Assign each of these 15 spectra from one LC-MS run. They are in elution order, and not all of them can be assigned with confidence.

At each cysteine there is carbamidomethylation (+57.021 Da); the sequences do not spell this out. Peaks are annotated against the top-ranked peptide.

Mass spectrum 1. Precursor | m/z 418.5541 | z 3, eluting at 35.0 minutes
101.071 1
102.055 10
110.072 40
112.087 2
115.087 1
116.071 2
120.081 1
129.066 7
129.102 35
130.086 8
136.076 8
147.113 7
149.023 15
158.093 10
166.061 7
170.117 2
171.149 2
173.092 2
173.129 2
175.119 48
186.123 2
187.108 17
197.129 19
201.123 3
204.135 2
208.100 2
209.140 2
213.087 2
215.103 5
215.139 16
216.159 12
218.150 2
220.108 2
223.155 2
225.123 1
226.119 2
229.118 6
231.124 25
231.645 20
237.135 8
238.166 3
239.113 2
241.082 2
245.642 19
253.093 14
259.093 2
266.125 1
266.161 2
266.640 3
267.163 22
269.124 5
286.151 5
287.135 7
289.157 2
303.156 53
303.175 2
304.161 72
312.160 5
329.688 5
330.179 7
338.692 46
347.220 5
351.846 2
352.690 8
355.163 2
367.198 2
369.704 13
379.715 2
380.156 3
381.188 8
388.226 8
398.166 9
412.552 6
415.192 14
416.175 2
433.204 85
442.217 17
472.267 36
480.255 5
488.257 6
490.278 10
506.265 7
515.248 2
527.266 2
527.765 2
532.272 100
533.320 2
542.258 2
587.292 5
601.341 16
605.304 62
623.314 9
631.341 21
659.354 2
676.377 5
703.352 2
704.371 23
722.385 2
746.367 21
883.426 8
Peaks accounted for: no assignments
Putative peptide: no peptide assigned

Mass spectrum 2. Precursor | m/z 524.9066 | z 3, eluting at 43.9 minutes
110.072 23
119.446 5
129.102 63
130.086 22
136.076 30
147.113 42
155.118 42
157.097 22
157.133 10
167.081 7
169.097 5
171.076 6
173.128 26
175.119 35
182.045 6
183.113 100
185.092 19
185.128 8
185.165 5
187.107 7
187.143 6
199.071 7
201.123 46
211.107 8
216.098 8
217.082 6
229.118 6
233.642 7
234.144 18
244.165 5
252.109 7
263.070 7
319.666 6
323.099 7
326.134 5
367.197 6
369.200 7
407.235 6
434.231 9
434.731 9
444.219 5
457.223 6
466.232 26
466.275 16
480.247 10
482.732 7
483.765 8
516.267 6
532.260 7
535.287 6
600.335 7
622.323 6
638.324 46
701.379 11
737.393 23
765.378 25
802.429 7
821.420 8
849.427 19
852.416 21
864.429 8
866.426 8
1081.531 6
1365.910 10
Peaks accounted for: [(136.076, "imm. Y"), (175.119, "y1"), (201.123, "a2"), (211.107, "b2-H2O"), (229.118, "b2"), (233.642, "y3++"), (319.666, "y5++"), (326.134, "b3-H2O"), (369.200, "y6++"), (466.275, "y3"), (532.260, "y9-H2O++"), (638.324, "y5"), (737.393, "y6"), (852.416, "y7"), (1081.531, "y9")]
Putative peptide: EVDM[Oxidation]TQDVGDYKR with an M+1 precursor
Estimated confidence: very high
PTMs: oxidation on M4 | Bond coverage: 7 of 12 | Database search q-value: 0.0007

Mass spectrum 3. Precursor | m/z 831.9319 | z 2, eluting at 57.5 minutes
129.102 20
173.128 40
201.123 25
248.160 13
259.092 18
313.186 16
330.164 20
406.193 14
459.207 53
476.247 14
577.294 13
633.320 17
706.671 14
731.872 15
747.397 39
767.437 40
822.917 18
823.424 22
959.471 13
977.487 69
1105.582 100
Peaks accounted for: no assignments
Putative peptide: not identified

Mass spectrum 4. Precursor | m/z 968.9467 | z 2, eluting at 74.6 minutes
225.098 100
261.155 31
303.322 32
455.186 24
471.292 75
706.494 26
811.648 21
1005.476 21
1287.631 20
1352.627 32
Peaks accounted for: [(225.098, "b2"), (261.155, "y2"), (455.186, "b4"), (471.292, "y4")]
Putative peptide: SHTEEYQVCSLMPINK with an M+1 precursor
Estimated confidence: low
Close rivals: SHTEEYQ[Deamidated]VCSLMPINK (very low)
Deamidation and a 13C precursor both add about 1 Da.

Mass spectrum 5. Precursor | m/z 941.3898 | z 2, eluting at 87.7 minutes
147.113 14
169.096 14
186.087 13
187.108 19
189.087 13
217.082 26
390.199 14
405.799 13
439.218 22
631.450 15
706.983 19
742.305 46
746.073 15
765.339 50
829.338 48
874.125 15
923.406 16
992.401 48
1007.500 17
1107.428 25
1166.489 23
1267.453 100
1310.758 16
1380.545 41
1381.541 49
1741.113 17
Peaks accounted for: [(147.113, "y1"), (169.096, "b2-H2O"), (186.087, "int. GQ"), (187.108, "b2"), (189.087, "int. SE-CO"), (217.082, "int. SE"), (439.218, "y3"), (742.305, "y6"), (829.338, "y7"), (992.401, "y8"), (1107.428, "y9"), (1267.453, "y10"), (1380.545, "y11"), (1381.541, "y11 isotope")]
Putative peptide: VSEGQLCDYSGMDYEK with an M+1 precursor
Estimated confidence: very high
PTMs: only the fixed ones | Bond coverage: 9 of 15 | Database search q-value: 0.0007

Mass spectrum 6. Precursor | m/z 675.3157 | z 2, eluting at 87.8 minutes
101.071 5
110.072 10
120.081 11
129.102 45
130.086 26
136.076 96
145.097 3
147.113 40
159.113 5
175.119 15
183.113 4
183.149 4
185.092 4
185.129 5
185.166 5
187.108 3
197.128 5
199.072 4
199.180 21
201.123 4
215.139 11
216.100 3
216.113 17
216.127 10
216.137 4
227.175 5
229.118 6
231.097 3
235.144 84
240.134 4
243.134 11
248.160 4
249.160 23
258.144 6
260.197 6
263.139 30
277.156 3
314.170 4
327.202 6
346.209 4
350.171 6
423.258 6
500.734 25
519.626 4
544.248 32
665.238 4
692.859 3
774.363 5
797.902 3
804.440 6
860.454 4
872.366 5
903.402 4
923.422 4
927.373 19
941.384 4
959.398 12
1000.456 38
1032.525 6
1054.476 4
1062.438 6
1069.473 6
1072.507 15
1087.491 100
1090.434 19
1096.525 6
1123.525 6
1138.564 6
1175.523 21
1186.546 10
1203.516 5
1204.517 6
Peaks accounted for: [(129.102, "y1-H2O"), (130.086, "y1-NH3"), (136.076, "imm. Y"), (147.113, "y1"), (159.113, "int. VS-CO"), (185.092, "int. SP"), (187.108, "int. VS"), (235.144, "a2"), (249.160, "int. YL-CO"), (260.197, "y2"), (263.139, "b2"), (277.156, "int. YL"), (350.171, "b3"), (423.258, "y3"), (500.734, "y8++"), (544.248, "y9++"), (774.363, "y6"), (903.402, "y7"), (927.373, "b8"), (1000.456, "y8"), (1062.438, "a9"), (1069.473, "y9-H2O"), (1087.491, "y9"), (1090.434, "b9"), (1175.523, "a10"), (1203.516, "b10"), (1204.517, "b10 isotope")]
Putative peptide: YVSPEAEEYLK and a sodium ion in place of a proton (+21.982 Da), position not fixed by the fragments
Estimated confidence: high

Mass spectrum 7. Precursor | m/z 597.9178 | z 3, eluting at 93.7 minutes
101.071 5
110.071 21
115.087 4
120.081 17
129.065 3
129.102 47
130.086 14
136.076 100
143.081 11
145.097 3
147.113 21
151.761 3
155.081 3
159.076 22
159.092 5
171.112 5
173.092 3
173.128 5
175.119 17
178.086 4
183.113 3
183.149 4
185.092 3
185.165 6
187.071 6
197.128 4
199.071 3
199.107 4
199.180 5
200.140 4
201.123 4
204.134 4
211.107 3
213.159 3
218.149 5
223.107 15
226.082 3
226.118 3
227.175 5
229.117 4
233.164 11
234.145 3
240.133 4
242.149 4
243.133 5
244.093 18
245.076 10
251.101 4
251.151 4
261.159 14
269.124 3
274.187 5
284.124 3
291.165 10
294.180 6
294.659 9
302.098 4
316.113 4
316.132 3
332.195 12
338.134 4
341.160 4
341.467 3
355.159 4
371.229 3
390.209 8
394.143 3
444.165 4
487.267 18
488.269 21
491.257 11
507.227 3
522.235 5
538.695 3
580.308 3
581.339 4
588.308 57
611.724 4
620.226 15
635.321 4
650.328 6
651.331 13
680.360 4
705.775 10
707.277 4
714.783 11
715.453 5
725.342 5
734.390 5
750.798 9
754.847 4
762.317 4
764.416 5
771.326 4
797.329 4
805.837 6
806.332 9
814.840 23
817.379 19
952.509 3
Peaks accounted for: [(129.102, "y1-H2O"), (130.086, "y1-NH3"), (136.076, "imm. Y"), (147.113, "y1"), (204.134, "y2"), (223.107, "a2"), (251.101, "b2"), (291.165, "y3"), (705.775, "y13-H2O++"), (714.783, "y13++"), (725.342, "y7"), (762.317, "y14-H2O++"), (771.326, "y14++"), (805.837, "y15-H2O++"), (806.332, "y15-NH3++"), (814.840, "y15++")]
Putative peptide: YSISNTAEYGDYVSGK with a calcium ion in place of two protons (+37.947 Da) (unlocalised)
Estimated confidence: low

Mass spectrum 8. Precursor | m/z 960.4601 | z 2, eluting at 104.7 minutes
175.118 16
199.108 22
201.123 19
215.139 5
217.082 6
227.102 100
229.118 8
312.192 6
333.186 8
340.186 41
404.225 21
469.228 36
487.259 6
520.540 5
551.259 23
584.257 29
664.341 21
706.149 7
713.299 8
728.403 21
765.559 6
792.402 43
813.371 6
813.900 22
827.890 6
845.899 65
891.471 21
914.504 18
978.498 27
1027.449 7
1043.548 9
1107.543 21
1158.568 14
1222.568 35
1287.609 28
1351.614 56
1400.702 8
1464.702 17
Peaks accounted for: [(175.118, "y1"), (199.108, "int. PE-CO"), (201.123, "a2"), (217.082, "int. ES"), (227.102, "int. PE"), (229.118, "b2"), (333.186, "y3"), (340.186, "int. PEI"), (404.225, "y4"), (469.228, "int. PEIE"), (487.259, "y5-CH4SO"), (551.259, "y5"), (584.257, "int. PEIED"), (664.341, "y6"), (713.299, "int. PEIEDE"), (728.403, "y7-CH4SO"), (792.402, "y7"), (813.900, "y15-CH4SO++"), (845.899, "y15++"), (891.471, "y8"), (914.504, "y9-CH4SO"), (978.498, "y9"), (1043.548, "y10-CH4SO"), (1107.543, "y10"), (1158.568, "y11-CH4SO"), (1222.568, "y11"), (1287.609, "y12-CH4SO"), (1351.614, "y12"), (1400.702, "y13-CH4SO"), (1464.702, "y13")]
Putative peptide: EVPEIEDESVQIM[Oxidation]ASAR with an M+1 precursor
Estimated confidence: very high
PTMs: oxidation on M13 | Bond coverage: 13 of 16 | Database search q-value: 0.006

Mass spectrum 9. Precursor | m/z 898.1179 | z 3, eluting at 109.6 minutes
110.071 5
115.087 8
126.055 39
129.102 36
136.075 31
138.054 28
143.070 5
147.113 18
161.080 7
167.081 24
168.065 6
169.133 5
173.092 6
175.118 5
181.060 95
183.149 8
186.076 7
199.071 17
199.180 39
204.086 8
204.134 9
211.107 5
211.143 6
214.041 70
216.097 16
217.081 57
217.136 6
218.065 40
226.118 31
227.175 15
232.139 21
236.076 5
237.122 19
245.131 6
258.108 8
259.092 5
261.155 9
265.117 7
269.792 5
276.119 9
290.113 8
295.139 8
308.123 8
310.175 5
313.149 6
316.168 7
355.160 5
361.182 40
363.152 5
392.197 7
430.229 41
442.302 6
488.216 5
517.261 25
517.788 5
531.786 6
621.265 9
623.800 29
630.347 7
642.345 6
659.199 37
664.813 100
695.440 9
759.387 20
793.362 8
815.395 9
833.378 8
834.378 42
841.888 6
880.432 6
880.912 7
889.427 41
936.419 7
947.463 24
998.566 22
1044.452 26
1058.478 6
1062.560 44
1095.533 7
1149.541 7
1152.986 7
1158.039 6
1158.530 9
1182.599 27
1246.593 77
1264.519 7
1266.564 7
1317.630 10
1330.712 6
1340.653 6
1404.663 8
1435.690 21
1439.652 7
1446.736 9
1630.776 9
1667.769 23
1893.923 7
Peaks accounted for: [(129.102, "y1-H2O"), (136.075, "imm. Y"), (147.113, "y1"), (204.134, "y2"), (430.229, "y4"), (517.261, "y5"), (623.800, "y12++"), (630.347, "y6"), (759.387, "y7"), (815.395, "y16++"), (880.912, "y17++"), (1149.541, "y11"), (1182.599, "y12-CH4SO"), (1246.593, "y12"), (1317.630, "y13"), (1404.663, "y14")]
Putative peptide: KITIGPVGYMPQSAPSM[Oxidation]GVELSPEGK with an M+3 precursor
Estimated confidence: low
Close rivals: KITIGPVGYMPQ[Deamidated]SAPSM[Oxidation]GVELSPEGK with an M+2 precursor (very low)
Deamidation and a 13C precursor both add about 1 Da.

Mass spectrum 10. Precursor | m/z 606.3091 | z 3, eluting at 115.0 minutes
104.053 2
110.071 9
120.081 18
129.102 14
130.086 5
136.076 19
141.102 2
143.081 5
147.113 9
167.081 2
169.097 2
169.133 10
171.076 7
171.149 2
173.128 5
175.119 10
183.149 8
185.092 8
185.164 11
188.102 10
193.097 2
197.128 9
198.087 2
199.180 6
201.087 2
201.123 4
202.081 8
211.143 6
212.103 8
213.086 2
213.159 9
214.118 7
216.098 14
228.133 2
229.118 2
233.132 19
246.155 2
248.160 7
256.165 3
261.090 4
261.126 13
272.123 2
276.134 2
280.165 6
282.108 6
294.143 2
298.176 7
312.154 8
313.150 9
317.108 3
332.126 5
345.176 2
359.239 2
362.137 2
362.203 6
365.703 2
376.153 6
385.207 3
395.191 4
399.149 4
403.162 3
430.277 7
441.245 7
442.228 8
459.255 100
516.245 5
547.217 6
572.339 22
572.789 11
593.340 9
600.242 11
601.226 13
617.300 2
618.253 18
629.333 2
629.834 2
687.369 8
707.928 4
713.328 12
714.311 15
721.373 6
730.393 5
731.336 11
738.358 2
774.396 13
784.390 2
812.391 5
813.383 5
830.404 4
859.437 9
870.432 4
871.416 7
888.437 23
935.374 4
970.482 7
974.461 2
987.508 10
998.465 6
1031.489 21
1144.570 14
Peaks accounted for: [(104.053, "imm. M"), (110.071, "imm. H"), (136.076, "imm. Y"), (175.119, "y1"), (246.155, "y2"), (359.239, "y3"), (365.703, "y6++"), (430.277, "y4"), (572.789, "y10++"), (593.340, "y5"), (629.333, "y11++"), (629.834, "y11++ isotope"), (730.393, "y6"), (859.437, "y7"), (970.482, "y8-H2O"), (1144.570, "y10")]
Putative peptide: MLDPTIVGEEHYAIAR with an M+2 precursor
Estimated confidence: high
PTMs: none | Bond coverage: 9 of 15 | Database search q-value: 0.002

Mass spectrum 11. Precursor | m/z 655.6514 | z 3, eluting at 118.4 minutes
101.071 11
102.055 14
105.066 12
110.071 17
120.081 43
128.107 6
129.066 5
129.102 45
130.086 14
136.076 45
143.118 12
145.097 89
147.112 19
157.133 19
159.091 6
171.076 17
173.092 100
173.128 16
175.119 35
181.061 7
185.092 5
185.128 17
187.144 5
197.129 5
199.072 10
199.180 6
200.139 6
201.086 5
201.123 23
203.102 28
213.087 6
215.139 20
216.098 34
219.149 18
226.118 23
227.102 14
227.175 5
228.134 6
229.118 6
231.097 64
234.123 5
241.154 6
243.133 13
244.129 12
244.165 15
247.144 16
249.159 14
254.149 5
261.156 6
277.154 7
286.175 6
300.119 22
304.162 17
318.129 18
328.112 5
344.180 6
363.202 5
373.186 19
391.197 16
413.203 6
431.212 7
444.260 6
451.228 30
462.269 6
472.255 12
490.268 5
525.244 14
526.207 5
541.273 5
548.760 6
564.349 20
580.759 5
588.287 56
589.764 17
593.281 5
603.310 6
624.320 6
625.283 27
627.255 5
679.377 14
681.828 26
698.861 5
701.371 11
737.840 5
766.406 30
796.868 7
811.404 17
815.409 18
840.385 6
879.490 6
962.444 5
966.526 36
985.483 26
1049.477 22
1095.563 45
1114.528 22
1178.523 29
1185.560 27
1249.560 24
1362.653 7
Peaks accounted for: no assignments
Putative peptide: no reliable match

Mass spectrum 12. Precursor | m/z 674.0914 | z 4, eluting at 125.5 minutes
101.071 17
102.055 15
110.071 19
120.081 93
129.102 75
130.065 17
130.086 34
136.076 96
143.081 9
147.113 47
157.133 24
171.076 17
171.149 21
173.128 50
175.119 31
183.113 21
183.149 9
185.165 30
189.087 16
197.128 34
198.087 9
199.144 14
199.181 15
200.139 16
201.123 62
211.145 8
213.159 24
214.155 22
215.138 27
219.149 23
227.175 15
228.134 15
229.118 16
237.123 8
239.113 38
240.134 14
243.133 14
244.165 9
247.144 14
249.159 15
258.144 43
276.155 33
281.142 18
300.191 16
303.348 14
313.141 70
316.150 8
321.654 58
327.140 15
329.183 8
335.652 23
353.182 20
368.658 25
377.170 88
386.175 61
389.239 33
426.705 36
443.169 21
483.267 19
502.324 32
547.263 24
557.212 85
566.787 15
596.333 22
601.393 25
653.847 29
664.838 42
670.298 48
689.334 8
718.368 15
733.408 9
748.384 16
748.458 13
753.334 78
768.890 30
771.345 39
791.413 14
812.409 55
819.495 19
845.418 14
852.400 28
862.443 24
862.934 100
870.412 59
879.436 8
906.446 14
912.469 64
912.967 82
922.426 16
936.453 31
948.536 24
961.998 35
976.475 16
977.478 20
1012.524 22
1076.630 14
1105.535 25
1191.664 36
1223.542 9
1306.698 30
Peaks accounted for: [(102.055, "imm. E"), (110.071, "imm. H"), (120.081, "imm. F"), (129.102, "y1-H2O"), (130.086, "y1-NH3"), (147.113, "y1"), (171.076, "int. TS-H2O"), (171.149, "int. VV-CO"), (173.128, "int. TV-CO"), (183.113, "int. TV-H2O"), (185.165, "int. VL-CO"), (189.087, "int. TS"), (197.128, "int. IT-H2O"), (199.144, "int. VV"), (199.181, "int. LL-CO"), (200.139, "int. NI-CO"), (201.123, "int. TV"), (213.159, "int. VL"), (215.138, "int. IT"), (219.149, "int. FV-CO"), (227.175, "int. LL"), (228.134, "int. NI"), (239.113, "b2"), (243.133, "int. LE"), (247.144, "int. FV"), (258.144, "y2-H2O"), (276.155, "y2"), (300.191, "int. TVV"), (327.140, "b6-NH3++"), (329.183, "int. NIT"), (335.652, "b6++"), (377.170, "b7-H2O++"), (386.175, "b7++"), (389.239, "y3"), (426.705, "b8-H2O++"), (443.169, "b4"), (502.324, "y4"), (557.212, "b5"), (596.333, "y10++"), (601.393, "y5"), (653.847, "y11++"), (670.298, "b6"), (718.368, "y12++"), (748.458, "y6"), (753.334, "b7-H2O"), (768.890, "y13++"), (771.345, "b7"), (812.409, "y14++"), (819.495, "y7"), (852.400, "b8-H2O"), (862.934, "y15++"), (870.412, "b8"), (912.469, "y16++"), (912.967, "y16++ isotope"), (948.536, "y8"), (961.998, "y17++"), (1012.524, "y18++"), (1076.630, "y9"), (1191.664, "y10"), (1306.698, "y11")]
Putative peptide: THGM[Oxidation]NITVVTSTEN[Deamidated]DKEAFVLLEK
Estimated confidence: very high
PTMs: oxidation on M4 and deamidation on N14 | Bond coverage: 21 of 23 | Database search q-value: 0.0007

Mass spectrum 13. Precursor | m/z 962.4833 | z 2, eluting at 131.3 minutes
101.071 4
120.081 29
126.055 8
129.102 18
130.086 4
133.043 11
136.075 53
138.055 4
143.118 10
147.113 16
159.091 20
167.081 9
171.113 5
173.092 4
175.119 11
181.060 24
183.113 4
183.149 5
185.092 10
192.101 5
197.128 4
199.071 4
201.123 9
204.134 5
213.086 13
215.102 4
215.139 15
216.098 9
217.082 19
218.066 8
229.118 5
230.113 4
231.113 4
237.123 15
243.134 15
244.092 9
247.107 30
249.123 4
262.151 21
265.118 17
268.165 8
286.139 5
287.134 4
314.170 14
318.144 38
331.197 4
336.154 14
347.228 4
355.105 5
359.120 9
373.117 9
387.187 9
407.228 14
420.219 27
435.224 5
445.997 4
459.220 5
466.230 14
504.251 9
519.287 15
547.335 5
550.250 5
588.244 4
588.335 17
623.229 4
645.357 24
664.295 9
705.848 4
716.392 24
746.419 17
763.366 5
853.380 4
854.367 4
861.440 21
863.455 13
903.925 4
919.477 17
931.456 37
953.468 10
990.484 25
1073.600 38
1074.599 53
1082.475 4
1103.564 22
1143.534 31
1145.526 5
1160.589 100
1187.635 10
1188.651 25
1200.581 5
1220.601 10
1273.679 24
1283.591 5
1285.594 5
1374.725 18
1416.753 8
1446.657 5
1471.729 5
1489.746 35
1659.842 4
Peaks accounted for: [(120.081, "imm. F"), (129.102, "y1-H2O"), (130.086, "y1-NH3"), (136.075, "imm. Y"), (147.113, "y1"), (237.123, "a2"), (247.107, "b2-H2O"), (265.118, "b2"), (347.228, "y3"), (359.120, "int. NED"), (588.335, "y6"), (623.229, "b5"), (645.357, "y7"), (716.392, "y8"), (863.455, "y9"), (953.468, "precursor-NH3++"), (1073.600, "y11"), (1074.599, "y11 isotope"), (1187.635, "y12")]
Putative peptide: YTNEDLNPLFAGPGSSLK with an M+1 precursor
Estimated confidence: very high
PTMs: none | Bond coverage: 10 of 17 | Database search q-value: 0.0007

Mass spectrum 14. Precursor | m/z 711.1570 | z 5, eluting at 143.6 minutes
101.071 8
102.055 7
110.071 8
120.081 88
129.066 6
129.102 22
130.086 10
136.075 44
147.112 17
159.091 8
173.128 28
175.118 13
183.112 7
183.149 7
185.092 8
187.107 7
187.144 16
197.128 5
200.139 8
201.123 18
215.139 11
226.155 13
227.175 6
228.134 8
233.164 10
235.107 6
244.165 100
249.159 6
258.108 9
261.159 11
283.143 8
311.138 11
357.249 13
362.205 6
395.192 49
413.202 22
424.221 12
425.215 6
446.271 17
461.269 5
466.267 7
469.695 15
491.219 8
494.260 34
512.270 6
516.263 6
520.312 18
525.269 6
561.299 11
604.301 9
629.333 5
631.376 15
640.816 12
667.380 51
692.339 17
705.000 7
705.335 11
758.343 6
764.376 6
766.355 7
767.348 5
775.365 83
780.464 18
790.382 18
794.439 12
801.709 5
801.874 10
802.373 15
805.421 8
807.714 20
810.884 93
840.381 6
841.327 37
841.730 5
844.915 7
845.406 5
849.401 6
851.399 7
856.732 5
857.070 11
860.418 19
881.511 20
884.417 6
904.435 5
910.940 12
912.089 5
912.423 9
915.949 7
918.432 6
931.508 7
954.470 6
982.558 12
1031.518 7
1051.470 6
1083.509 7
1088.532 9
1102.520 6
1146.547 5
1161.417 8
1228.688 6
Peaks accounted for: [(102.055, "imm. E"), (110.071, "imm. H"), (120.081, "imm. F"), (129.102, "y1-H2O"), (130.086, "y1-NH3"), (136.075, "imm. Y"), (147.112, "y1"), (187.144, "a2"), (197.128, "b2-H2O"), (215.139, "b2"), (226.155, "y2-H2O"), (244.165, "y2"), (258.108, "int. EGA"), (357.249, "y3"), (362.205, "int. TLF"), (424.221, "int. LFY"), (520.312, "y4"), (525.269, "int. TLFY"), (667.380, "y5"), (780.464, "y6"), (807.714, "b22+++"), (856.732, "b23+++"), (857.070, "b23+++ isotope"), (881.511, "y7"), (982.558, "y8"), (1146.547, "b21++")]
Putative peptide: TISHGDDEPLTYLHNKVEGANEFTTLFYIPK with an M+2 precursor
Estimated confidence: high
PTMs: none | Bond coverage: 11 of 30 | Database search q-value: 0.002

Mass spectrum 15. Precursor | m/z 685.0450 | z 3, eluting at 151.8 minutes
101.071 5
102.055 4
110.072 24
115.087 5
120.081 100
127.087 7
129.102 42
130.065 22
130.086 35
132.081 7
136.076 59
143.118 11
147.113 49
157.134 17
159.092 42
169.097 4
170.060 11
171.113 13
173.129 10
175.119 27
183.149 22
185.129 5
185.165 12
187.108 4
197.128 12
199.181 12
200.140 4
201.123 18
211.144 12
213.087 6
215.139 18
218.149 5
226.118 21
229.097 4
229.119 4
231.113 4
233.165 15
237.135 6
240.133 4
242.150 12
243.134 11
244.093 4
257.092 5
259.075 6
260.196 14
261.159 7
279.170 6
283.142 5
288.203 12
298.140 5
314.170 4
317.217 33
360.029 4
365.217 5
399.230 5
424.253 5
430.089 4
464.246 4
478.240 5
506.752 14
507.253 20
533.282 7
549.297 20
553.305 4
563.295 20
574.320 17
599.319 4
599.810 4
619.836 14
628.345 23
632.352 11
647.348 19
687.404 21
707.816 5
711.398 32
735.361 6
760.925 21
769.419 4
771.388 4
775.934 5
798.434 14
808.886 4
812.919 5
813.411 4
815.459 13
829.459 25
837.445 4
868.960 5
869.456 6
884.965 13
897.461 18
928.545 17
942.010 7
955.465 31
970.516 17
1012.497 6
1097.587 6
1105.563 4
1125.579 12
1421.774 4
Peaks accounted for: no assignments
Putative peptide: unknown

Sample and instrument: Metaproteogenomic study of filamentous chemosynthetic microbial biofilms at a shallow-water CO2/H2S gas vent, comparing a young biofilm (grown 4 days on glass slides) with an established filament community on rocks. One sample of each stage was analysed by label-free metaproteomics, with metagenomes used for protein identification. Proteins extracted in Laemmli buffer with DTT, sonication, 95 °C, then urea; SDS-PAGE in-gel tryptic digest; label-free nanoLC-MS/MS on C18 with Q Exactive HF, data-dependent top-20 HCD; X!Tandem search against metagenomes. Digestion: trypsin.